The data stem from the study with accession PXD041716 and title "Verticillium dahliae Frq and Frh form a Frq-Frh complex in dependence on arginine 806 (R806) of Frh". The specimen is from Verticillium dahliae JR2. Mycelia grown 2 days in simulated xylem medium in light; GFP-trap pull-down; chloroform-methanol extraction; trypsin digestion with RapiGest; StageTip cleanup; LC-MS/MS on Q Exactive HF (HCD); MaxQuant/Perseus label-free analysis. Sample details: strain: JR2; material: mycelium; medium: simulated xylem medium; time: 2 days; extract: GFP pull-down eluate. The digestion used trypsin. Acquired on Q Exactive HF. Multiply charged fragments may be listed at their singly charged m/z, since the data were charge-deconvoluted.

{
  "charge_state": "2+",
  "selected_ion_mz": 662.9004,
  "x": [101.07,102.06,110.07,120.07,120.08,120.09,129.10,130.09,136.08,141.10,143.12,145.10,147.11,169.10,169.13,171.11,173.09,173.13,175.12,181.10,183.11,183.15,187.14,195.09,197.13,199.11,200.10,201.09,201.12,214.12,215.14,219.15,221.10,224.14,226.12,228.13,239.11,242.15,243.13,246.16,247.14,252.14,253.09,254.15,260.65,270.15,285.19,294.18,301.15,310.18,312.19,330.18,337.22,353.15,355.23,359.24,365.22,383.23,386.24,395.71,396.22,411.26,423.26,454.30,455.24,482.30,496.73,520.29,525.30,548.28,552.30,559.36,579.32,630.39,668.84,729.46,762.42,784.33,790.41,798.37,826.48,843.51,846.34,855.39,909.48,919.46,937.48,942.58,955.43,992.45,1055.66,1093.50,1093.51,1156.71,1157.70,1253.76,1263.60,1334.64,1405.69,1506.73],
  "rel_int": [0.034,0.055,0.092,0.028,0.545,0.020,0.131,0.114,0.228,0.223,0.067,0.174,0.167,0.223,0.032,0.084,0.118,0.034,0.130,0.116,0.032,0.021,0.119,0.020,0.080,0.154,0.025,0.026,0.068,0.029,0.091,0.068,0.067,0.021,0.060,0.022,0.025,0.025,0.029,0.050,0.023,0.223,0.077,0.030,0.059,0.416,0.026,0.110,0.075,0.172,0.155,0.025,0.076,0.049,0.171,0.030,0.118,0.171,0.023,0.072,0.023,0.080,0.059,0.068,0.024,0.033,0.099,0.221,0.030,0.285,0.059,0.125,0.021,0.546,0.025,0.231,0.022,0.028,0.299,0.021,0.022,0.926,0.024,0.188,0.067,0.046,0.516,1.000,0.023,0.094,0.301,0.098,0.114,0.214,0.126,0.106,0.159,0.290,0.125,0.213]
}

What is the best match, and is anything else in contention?
APTIVNVASILAR, probability 99%

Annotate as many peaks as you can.
141.10 (a2); 143.12 (internal VA-CO); 169.10 (b2); 171.11 (internal VA); 173.13 (internal SI-CO); 175.12 (y1); 181.10 (internal PT-H2O); 183.11 (internal SI-H2O); 187.14 (internal TI-CO); 197.13 (internal TI-H2O); 199.11 (internal PT); 201.12 (internal SI); 214.12 (internal VN); 215.14 (internal TI); 242.15 (a3); 246.16 (y2); 252.14 (b3-H2O); 270.15 (b3); 294.18 (internal PTI-H2O); 312.19 (internal PTI); 355.23 (a4); 359.24 (y3); 365.22 (b4-H2O); 383.23 (b4); 411.26 (internal PTIV); 454.30 (a5); 482.30 (b5); 559.36 (y5); 579.32 (b6-NH3); 630.39 (y6); 729.46 (y7); 826.48 (y8-NH3); 843.51 (y8); 942.58 (y9); 1055.66 (y10); 1156.71 (y11); 1253.76 (y12)

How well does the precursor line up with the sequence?
Using the theoretical m/z of 662.9010, one obtains an error of -0.9 ppm.

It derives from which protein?
Oxidoreductase (VDGE_07771, A0A444RMN0), residues 135 to 147 (not unique: other genes encoding it, 1).

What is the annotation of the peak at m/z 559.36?
The peak at m/z 559.36 is y5: the last 5 residues (SILAR), charge 1+.